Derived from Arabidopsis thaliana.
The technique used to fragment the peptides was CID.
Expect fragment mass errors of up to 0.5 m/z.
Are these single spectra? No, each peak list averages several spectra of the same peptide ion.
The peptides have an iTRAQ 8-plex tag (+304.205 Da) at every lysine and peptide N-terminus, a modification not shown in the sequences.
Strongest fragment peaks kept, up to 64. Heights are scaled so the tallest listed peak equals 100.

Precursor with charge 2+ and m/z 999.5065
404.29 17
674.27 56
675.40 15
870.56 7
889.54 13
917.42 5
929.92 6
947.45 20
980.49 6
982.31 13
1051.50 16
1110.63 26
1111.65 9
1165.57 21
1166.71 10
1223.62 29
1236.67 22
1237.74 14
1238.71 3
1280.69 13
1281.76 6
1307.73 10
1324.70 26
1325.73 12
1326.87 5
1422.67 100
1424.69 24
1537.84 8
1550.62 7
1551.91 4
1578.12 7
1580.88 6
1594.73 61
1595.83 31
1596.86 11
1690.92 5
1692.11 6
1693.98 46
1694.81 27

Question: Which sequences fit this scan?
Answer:
1. VGDWANYLTPEMAAR (confidence 0.99)

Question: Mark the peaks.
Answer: 404.29 (b_1), 674.27 (y_6), 675.40 (y_6 13C), 870.56 (y_8-H2O), 947.45 (b_6), 1051.50 (y_9), 1110.63 (b_7), 1111.65 (b_7 13C), 1165.57 (y_10), 1166.71 (y_10 13C), 1223.62 (b_8), 1236.67 (y_11), 1237.74 (y_11 13C), 1307.73 (b_9-NH3), 1324.70 (b_9), 1325.73 (b_9 13C), 1422.67 (y_12), 1537.84 (y_13), 1550.62 (b_11), 1594.73 (y_14), 1595.83 (y_14 13C)

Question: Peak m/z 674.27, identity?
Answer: Ion y_6 is the peak at m/z 674.27: the last 6 residues (PEMAAR), charge 1+.